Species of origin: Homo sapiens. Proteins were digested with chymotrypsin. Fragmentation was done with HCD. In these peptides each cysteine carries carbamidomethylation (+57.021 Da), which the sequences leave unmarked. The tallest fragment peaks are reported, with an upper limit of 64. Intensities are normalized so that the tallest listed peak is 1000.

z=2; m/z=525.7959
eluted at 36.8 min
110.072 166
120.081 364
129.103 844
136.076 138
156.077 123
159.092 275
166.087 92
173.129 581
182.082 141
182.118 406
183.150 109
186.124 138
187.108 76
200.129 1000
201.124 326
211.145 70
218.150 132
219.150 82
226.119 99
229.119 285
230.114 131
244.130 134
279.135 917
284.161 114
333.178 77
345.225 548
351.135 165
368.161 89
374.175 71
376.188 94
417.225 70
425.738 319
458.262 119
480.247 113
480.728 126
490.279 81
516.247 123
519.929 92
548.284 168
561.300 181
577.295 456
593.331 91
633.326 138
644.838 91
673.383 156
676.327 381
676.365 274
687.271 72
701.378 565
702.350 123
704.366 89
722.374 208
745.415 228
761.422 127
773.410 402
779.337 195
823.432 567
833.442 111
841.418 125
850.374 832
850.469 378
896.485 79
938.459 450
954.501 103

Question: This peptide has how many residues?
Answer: It has 9 residues.

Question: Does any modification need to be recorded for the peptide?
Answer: None.

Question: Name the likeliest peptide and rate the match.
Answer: SIKEIFDKA (99%)

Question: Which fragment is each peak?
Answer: 120.08 immonium F | 173.13 a2 | 201.12 b2 | 218.15 y2 | 333.18 y3 | 376.19 internal IFD | 417.23 b7++ | 425.74 y7++ | 458.26 b4 | 480.25 y4 | 593.33 y5 | 704.37 y6-H2O | 722.37 y6 | 833.44 b7 | 850.47 y7

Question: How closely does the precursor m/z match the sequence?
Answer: That is an error of +1.5 ppm, since the calculated m/z is 525.7951.